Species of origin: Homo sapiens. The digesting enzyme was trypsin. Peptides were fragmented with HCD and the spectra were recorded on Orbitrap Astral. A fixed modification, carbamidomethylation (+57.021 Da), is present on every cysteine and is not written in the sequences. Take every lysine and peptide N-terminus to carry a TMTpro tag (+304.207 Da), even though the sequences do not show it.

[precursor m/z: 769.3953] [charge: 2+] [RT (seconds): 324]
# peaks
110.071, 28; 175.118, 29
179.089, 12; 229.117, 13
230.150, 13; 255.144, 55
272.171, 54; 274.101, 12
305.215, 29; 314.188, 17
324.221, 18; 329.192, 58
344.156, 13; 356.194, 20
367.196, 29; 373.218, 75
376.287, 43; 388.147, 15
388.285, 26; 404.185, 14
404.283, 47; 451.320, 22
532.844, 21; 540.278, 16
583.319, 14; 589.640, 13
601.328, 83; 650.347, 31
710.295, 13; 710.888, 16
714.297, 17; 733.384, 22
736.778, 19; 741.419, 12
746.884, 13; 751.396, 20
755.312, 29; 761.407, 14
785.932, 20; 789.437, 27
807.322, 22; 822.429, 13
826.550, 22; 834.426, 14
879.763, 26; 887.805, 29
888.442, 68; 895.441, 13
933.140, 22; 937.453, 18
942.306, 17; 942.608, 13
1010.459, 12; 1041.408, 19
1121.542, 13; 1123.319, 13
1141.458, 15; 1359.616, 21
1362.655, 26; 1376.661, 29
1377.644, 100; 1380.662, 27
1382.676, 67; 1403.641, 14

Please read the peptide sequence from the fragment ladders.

The precursor ion at m/z 769.3953 carries charge 2+, so its neutral mass is 1536.776 Da.

y-ion ladder, read starting at the C-terminus, from H2O plus a proton (19.018):
y1 175.118: +156.100 = R
y2 272.171: +97.053 = P
y3 373.218: +101.047 = T
y5 601.328: +228.110 = a gap, perhaps D + L/I, or E + V, or M + P
y? 888.442: +287.114 = a gap, perhaps T + W
Step from the last y ion to MH+: 649.34 = an unread stretch

We read the b series from the N-terminus, starting from a proton (1.007):
b1 404.283: +403.276 = V with the terminal +304.21
b3 650.347: +246.064 = a gap, perhaps D + M
b4 751.396: +101.049 = T
b5 822.429: +71.033 = A
b6 937.453: +115.024 = D

Sequence with mass gaps: V<246.064>TAD<228.110>TPR.

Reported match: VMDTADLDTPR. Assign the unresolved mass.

246.064: MD, 246.067 by calculation
228.110: LD, 228.111 by calculation
The peptide's calculated mass is 1536.778 Da.

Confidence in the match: almost certain
Ions assigned:
175.12 y1+
255.14 y2-NH3+
272.17 y2+
305.22 whole tag
356.19 y3-NH3+
373.22 y3+
376.29 a1+
404.28 b1+
583.32 y5-H2O+
601.33 y5+
650.35 b3+
733.38 b4-H2O+
751.40 b4+
822.43 b5+
888.44 y8+
937.45 b6+